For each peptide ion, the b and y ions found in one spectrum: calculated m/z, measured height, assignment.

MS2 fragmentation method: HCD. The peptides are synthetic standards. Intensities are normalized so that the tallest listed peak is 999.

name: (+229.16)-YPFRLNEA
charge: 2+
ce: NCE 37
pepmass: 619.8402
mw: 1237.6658
Mz: [219.0975,333.1405,393.2336,397.2315,446.2245,453.7736,490.2863,510.7950,575.3163,602.3256,637.3547,749.3940,846.4468]
abundance: [13,39,999,237,13,26,66,118,223,53,210,39,855]
label: ["y2","y3","b1","b4^2+","y4","b5^2+","b2","b6^2+","b7^2+","y5","b3","y6","y7"]

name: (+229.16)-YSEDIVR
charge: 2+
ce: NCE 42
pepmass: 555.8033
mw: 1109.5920
Mz: [175.1190,274.1874,387.2714,393.2336,480.2656,502.2984,609.3082,631.3409,718.3730,724.3351,837.4192]
abundance: [999,80,509,120,70,90,100,20,80,829,110]
label: ["y1","y2","y3","b1","b2","y4","b3","y5","y6","b4","b5"]

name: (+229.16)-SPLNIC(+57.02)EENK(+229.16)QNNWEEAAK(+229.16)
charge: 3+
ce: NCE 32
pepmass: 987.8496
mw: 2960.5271
Mz: [317.2022,376.2757,447.3128,518.3500,527.3391,647.3926,754.4661,776.4351,822.4450,838.4620,886.4743,895.4835,943.4957,960.0048,962.5145,1000.5172,1024.5261,1043.5393,1076.5574,1093.5569,1104.5414,1158.0781,1161.0835,1172.5819,1190.6003,1218.1049,1222.5995,1258.1180,1293.6366,1318.6589,1323.1733]
abundance: [999,888,333,444,222,444,333,333,222,222,444,333,333,333,333,444,111,111,222,222,444,222,222,222,333,222,333,222,222,222,999]
label: ["b1","y1","y2","y3","b3","y4","b5","y5","b10^2+","y10^2+","b11^2+","y11^2+","b12^2+","y12^2+","y6","b13^2+","y13^2+","b7","y7","b14^2+","y14^2+","b15^2+","y15^2+","b8","y8","y16^2+","b16^2+","b17^2+","b18^2+","y9","y18^2+"]

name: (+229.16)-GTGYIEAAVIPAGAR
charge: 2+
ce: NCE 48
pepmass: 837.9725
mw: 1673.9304
Mz: [175.1190,246.1561,287.1917,303.1775,374.2146,388.2393,445.2608,471.2674,584.3515,608.3242,683.4199,721.4082,754.4570,825.4941,850.4508,921.4879,954.5367,992.5250,1067.6207]
abundance: [579,60,320,90,60,260,509,380,70,999,40,460,40,110,589,340,30,160,20]
label: ["y1","y2","b1","y3","y4","b2","b3","y5","y6","b4","y7","b5","y8","y9","b6","b7","y10","b8","y11"]

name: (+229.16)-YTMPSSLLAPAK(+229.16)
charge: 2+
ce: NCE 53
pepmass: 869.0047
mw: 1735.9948
Mz: [376.2757,393.2336,447.3128,494.2812,544.3656,615.4027,625.3217,722.3745,809.4065,896.4385]
abundance: [330,999,110,669,210,60,260,20,70,60]
label: ["y1","b1","y2","b2","y3","y4","b3","b4","b5","b6"]

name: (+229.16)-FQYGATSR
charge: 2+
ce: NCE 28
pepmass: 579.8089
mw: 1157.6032
Mz: [175.1190,262.1510,363.1987,377.2386,491.2572,505.2972,654.3206,668.3605,725.3820,782.3792,796.4191,897.4668,984.4988]
abundance: [999,120,310,709,250,529,450,310,350,699,809,490,519]
label: ["y1","y2","y3","b1","y5","b2","y6","b3","b4","y7","b5","b6","b7"]

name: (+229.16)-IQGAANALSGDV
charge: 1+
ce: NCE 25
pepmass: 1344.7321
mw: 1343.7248
Mz: [343.2543,471.3128,490.2508,528.3343,561.2878,599.3714,670.4086,675.3308,746.3679,784.4515,817.4050,855.4886,874.4265,968.5726,1002.4850,1055.6046,1112.6261,1227.6531]
abundance: [160,340,20,110,20,380,400,20,20,440,20,719,40,999,170,490,170,819]
label: ["b1","b2","y5","b3","y6","b4","b5","y7","y8","b6","y9","b7","y10","b8","y11","b9","b10","b11"]

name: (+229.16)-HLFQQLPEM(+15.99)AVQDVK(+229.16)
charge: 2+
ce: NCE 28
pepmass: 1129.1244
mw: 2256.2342
Mz: [367.2291,376.2757,475.3441,480.3132,590.3711,627.3816,718.4297,755.4402,817.4981,883.4988,888.5352,996.5828,1035.5706,1222.6782,1261.6660,1374.7500]
abundance: [609,579,999,609,190,360,290,350,100,659,100,989,70,60,410,60]
label: ["b1","y1","y2","b2","y3","b3","y4","b4","y5","b5","y6","b6","y7","b8","y9","y10"]

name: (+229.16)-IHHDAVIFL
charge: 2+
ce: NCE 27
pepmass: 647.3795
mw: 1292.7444
Mz: [279.1703,366.7032,392.2544,402.2217,451.7559,480.3132,508.2979,581.8322,617.3721,732.3990,803.4362,902.5046,1015.5886]
abundance: [100,60,20,290,999,20,699,190,20,20,20,70,40]
label: ["y2","b4^2+","y3","b5^2+","b6^2+","b2","b7^2+","b8^2+","b3","b4","b5","b6","b7"]

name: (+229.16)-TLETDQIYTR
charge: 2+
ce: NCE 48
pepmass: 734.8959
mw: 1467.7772
Mz: [175.1190,276.1666,331.2179,398.2034,439.2299,444.3019,552.3140,573.3445,674.3922,680.3726,789.4192,795.3995,896.4472,917.4777,1025.4899,1138.5739]
abundance: [999,210,759,20,130,420,60,410,120,320,569,30,30,140,10,10]
label: ["y1","y2","b1","y6^2+","y3","b2","y4","b3","b4","y5","b5","y6","y7","b6","y8","y9"]

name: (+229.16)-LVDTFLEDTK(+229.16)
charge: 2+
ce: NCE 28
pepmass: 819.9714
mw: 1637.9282
Mz: [343.2543,376.2757,442.3227,477.3234,557.3496,592.3503,658.3973,721.3929,805.4657,834.4770,918.5498,981.5454,1047.5924,1082.5931,1162.6193,1197.6200,1263.6670,1296.6885]
abundance: [509,210,430,999,979,180,110,170,200,160,190,150,120,490,629,260,90,290]
label: ["b1","y1","b2","y2","b3","y3","b4","y4","b5","y5","b6","y6","b7","y7","b8","y8","b9","y9"]

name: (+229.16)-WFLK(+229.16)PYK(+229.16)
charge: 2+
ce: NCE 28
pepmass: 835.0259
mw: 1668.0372
Mz: [376.2757,416.2495,497.3285,517.3336,539.3391,553.8705,563.3179,627.4047,636.3918,647.3916,676.4020,993.6497,1033.6599,1106.7338,1253.8022,1293.7760]
abundance: [230,410,90,140,40,90,270,230,999,60,250,200,599,130,210,40]
label: ["y1","b1","y4^2+","b4^2+","y2","y5^2+","b2","y6^2+","y3","b6^2+","b3","y4","b4","y5","y6","b6"]

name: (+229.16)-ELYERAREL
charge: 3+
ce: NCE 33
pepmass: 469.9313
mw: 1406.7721
Mz: [322.6956,359.2128,417.2456,460.7556,468.7485,472.2969,488.2827,525.2905,635.3602]
abundance: [500,500,333,166,166,999,333,333,333]
label: ["y5^2+","b1","y3","b5^2+","y7^2+","b2","y4","y8^2+","b3"]